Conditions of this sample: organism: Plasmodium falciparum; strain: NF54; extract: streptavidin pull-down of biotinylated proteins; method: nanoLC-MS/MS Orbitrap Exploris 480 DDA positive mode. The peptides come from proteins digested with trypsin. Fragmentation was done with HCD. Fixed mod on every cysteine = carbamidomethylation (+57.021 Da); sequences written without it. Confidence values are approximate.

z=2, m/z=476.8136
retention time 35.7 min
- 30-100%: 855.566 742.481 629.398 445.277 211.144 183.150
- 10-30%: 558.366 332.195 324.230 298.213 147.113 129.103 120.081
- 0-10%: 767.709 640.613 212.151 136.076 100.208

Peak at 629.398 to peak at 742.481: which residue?
The spacing of 113.083 matches leucine or isoleucine (L/I), whose residue mass is 113.084.

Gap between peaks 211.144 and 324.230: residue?
Difference 113.086, in line with leucine or isoleucine (L/I) (residue mass 113.084).

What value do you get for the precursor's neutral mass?
951.613 Da, which is the difference m/z − 1.00728 multiplied by 2.

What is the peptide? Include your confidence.
PLLAILGGAK - very high

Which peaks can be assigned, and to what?
129.10,y1-H2O
147.11,y1
183.15,a2
211.14,b2
298.21,int. LLA
324.23,b3
332.20,y4
445.28,y5
558.37,y6
629.40,y7
742.48,y8
855.57,y9